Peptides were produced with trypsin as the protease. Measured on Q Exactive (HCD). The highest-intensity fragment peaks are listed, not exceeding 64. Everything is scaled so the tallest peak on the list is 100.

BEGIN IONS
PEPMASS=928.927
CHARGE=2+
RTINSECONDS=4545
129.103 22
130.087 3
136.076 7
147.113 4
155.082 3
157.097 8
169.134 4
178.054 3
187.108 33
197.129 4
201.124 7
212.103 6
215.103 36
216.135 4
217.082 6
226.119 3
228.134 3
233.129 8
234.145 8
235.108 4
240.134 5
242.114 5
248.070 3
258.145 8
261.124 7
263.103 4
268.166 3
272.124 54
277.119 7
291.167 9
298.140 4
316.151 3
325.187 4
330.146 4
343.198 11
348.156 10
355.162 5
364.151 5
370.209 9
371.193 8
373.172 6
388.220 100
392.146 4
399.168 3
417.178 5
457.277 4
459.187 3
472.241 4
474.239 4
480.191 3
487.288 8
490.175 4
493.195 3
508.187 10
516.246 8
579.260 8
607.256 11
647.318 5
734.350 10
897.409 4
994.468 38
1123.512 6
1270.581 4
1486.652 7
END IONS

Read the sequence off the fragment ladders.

The precursor sits at m/z 928.927 with charge 2+, so the neutral mass is 1855.839 Da.

y fragments, read from the C-terminus, starting with one water and one proton (19.018):
y1 147.113: +128.095 = K
y2 234.145: +87.032 = S
y3 291.167: +57.022 = G
y4 388.220: +97.053 = P
y5 487.288: +99.068 = V
y6 647.318: +160.030 = C(+57.02)
y8 897.409: +250.091 = a gap that may be S + Y (this step gives no order)
y9 994.468: +97.059 = P
y11 1270.581: +276.113 = a gap that may be E + F (this step gives no order)
y13 1486.652: +216.071 = a gap that may be D + T, or E + S (this step gives no order)
Going from the last y ion to the whole peptide (MH+): 370.19 = a gap that this step does not resolve

b-ion ladder, read starting at the N-terminus, from a single proton (1.007):
b2 215.103: +214.096 = a gap that may be D + V (this step gives no order)
b3 272.124: +57.021 = G
b4 371.193: +99.069 = V
b5 472.241: +101.048 = T

Joining the ladders at b 472.241 and y 1270.581: 115.03 = D

What the steps support is (214.096 Da)GVTD(276.113 Da)P(250.091 Da)C[Carbamidomethyl]VPGSK; they leave the rest open.

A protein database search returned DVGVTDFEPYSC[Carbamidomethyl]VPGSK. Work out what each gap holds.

- DV: calculated 214.095, observed 214.096
- FE: calculated 276.111, observed 276.113
- YS: calculated 250.095, observed 250.091
The whole peptide comes to 1855.830 Da, against 1855.839 measured.

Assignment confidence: 99%
Peak annotations:
m/z 388.220: y4
m/z 272.124: b3
m/z 994.468: y9
m/z 215.103: b2
m/z 187.108: a2
m/z 129.103: y1-H2O
m/z 343.198: a4
m/z 607.256: internal-PYSC[Carbamidomethyl]V
m/z 348.156: internal-PYS
m/z 508.187: internal-PYSC[Carbamidomethyl]
m/z 370.209: y4-H2O
m/z 291.167: y3
m/z 487.288: y5
m/z 234.145: y2
m/z 258.145: internal-GVT
m/z 371.193: b4
m/z 157.097: internal-VG
m/z 233.129: internal-PY-CO
m/z 261.124: internal-PY
m/z 277.119: internal-FE
m/z 136.076: Imm-Y
m/z 201.124: internal-VT
m/z 1486.652: y13
m/z 217.082: internal-TD
m/z 373.172: internal-GVTD
m/z 364.151: internal-TDF
m/z 242.114: internal-PGS
m/z 240.134: internal-GVT-H2O
m/z 647.318: y6
m/z 1270.581: y11
m/z 147.113: y1
m/z 169.134: internal-VP-CO
m/z 263.103: internal-DF
m/z 392.146: internal-DFE
m/z 235.108: internal-DF-CO
m/z 472.241: b5
m/z 330.146: internal-PYS-H2O
m/z 298.140: internal-VTD-H2O
m/z 216.135: y2-H2O
m/z 197.129: internal-VP
m/z 897.409: y8
m/z 493.195: internal-TDFE
m/z 248.070: internal-SC[Carbamidomethyl]
m/z 155.082: internal-PG
m/z 130.087: y1-NH3
m/z 316.151: internal-VTD